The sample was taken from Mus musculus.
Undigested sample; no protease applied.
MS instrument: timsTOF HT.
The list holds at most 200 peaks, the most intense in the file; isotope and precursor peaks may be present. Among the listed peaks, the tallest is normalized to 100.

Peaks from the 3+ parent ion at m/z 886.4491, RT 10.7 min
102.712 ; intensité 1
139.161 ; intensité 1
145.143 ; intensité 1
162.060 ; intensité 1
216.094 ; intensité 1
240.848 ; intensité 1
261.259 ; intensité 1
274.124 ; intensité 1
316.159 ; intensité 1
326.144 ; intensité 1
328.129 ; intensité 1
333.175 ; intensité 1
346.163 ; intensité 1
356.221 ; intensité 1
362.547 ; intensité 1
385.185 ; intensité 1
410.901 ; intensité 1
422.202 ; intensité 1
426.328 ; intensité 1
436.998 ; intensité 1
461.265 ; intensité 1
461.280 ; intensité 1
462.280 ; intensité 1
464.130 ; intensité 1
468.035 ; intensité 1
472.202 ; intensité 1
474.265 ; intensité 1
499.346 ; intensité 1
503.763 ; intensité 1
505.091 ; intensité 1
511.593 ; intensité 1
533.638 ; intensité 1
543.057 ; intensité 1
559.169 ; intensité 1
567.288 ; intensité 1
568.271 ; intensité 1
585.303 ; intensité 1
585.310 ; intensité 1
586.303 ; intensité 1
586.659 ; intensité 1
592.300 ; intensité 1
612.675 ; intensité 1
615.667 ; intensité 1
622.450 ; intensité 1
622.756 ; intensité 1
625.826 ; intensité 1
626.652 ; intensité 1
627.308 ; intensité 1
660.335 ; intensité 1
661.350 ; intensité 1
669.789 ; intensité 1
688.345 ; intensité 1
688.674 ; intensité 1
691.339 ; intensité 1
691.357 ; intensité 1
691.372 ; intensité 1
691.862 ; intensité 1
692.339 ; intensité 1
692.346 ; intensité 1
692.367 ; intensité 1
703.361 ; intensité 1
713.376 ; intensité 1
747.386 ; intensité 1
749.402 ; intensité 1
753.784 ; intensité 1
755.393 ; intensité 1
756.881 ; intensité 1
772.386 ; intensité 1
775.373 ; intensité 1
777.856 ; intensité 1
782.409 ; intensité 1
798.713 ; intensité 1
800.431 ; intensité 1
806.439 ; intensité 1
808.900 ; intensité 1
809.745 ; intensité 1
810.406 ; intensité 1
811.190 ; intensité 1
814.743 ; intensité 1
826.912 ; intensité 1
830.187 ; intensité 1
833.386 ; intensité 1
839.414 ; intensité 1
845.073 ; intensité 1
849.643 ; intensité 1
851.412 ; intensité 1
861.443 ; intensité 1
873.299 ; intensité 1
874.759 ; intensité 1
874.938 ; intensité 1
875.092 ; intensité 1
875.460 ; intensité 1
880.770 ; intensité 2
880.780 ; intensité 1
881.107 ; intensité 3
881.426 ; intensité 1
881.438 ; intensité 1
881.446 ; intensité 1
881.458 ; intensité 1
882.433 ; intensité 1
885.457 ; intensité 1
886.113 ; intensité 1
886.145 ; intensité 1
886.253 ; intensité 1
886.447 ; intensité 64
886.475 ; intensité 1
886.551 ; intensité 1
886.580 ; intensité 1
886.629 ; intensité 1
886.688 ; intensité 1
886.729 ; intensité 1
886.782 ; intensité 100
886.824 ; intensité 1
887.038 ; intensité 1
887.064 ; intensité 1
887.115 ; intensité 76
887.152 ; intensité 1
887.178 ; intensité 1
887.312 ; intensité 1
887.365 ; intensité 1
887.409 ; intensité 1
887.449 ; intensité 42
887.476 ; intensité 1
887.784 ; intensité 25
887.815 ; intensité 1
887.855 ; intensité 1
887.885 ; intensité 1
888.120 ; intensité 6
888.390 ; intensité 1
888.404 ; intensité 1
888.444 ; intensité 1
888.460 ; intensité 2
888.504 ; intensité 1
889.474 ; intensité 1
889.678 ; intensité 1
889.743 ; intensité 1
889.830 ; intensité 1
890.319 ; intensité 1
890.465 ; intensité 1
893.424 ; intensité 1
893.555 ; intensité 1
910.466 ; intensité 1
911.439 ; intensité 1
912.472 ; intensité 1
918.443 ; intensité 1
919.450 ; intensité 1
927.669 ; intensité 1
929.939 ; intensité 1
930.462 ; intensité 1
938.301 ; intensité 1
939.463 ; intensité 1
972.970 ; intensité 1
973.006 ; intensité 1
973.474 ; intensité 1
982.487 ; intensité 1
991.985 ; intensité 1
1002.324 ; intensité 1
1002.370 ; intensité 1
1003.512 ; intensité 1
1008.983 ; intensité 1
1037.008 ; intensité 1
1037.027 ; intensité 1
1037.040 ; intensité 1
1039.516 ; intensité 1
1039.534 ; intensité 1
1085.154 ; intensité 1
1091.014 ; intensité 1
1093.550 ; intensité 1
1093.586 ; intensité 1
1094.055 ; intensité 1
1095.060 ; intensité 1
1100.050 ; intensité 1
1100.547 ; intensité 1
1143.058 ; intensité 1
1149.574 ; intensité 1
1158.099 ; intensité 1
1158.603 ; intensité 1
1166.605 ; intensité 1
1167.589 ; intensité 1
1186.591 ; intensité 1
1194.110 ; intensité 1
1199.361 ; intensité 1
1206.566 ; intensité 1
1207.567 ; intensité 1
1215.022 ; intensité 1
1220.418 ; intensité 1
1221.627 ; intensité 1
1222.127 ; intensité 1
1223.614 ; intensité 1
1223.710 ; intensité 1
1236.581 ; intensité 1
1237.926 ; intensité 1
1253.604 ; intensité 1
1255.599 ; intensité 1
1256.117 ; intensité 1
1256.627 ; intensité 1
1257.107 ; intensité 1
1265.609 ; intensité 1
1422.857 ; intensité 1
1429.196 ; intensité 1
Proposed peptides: {"SQGAQLKSYGQQKSQQQSSFSQVK": "very high, 99%"}
Modified residues: none; Calculated mass: 2656.3205 Da; Mass error: +1.9 ppm; Intensity explained: 22%; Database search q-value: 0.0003; Observed mass: 2656.325 Da
Peaks accounted for: y4 461.265; y7 782.409; y8 910.466; y11 1253.604; y11^2 627.308; y12^2 691.357; y13^2 755.393; y17^2 972.970; y18^2 1037.008; y19^2 1093.550; y22^2 1221.627; b2 216.094; b6 585.303; b8 800.431; b15^2 810.406; b22^2 1206.566; b23^2 1256.117; y8-NH3 893.424; y11-NH3 1236.581; y15-NH3^2 839.414; b4-H2O 326.144; b6-H2O 567.288; b6-NH3 568.271; b17-NH3^2 929.939; p-NH3^3 880.770; p^3 886.447; int QQQ 385.185; b6 iso1 586.303; y12^2 iso1 691.862; y12^2 iso2 692.367; p-NH3^3 iso1 881.107; p-NH3^3 iso2 881.438; p-NH3^3 iso2 881.446; y17^2 iso1 973.474; y19^2 iso1 1094.055; y22^2 iso1 1222.127; b23^2 iso1 1256.627